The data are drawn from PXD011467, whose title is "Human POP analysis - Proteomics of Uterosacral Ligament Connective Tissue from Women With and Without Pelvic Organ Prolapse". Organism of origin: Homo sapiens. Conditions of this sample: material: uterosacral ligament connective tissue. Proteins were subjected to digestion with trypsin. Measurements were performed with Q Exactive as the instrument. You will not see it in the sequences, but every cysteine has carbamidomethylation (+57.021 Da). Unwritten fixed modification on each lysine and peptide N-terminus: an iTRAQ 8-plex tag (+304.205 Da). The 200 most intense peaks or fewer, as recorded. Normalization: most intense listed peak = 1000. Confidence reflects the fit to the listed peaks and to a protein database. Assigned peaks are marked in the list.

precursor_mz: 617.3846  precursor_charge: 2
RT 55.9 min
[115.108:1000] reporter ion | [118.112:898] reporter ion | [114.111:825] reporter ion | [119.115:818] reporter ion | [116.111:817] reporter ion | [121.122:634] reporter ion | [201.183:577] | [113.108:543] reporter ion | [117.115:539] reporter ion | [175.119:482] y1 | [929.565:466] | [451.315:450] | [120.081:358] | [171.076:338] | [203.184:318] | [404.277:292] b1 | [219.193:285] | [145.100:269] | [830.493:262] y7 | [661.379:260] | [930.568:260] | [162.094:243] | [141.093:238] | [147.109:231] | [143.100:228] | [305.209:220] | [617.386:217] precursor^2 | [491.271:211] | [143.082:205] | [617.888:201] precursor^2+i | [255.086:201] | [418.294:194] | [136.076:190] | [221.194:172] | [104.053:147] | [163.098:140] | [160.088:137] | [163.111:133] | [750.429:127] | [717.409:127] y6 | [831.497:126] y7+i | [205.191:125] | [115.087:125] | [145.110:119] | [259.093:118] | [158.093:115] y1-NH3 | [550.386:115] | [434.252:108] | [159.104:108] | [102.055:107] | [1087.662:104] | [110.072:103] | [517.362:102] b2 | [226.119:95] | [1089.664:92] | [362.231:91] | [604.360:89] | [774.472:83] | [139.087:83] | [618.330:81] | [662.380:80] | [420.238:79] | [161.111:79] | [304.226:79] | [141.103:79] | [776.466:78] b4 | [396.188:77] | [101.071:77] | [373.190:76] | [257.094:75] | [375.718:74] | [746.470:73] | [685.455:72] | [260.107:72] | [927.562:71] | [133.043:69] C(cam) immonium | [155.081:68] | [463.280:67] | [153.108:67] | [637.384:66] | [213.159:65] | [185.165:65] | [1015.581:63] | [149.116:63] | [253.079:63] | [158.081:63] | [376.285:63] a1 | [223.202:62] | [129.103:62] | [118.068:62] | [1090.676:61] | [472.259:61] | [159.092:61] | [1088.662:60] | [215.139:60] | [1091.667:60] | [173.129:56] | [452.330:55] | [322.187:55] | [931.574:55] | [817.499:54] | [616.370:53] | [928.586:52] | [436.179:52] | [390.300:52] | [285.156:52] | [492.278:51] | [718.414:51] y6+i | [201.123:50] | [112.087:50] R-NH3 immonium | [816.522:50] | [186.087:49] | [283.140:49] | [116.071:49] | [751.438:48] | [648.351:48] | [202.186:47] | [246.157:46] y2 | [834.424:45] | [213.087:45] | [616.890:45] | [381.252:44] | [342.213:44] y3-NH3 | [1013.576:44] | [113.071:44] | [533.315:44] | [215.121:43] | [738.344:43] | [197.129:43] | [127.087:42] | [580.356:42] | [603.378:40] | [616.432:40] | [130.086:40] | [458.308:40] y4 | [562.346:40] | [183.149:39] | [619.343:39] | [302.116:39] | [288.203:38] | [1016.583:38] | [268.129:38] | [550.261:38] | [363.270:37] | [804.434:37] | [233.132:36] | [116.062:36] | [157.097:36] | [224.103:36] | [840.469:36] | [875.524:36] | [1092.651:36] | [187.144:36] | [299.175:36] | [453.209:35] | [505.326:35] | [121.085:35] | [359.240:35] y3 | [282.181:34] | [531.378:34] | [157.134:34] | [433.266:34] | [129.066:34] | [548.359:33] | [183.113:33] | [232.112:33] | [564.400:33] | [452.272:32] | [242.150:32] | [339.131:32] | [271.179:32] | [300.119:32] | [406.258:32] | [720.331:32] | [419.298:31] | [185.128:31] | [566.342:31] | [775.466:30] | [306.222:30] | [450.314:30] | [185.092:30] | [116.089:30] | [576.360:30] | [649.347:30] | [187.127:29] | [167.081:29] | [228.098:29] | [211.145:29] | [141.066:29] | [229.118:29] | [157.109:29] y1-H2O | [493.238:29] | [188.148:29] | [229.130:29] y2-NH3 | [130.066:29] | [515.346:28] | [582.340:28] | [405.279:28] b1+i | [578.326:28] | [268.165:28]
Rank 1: VLVCVLAR
Confidence: 45%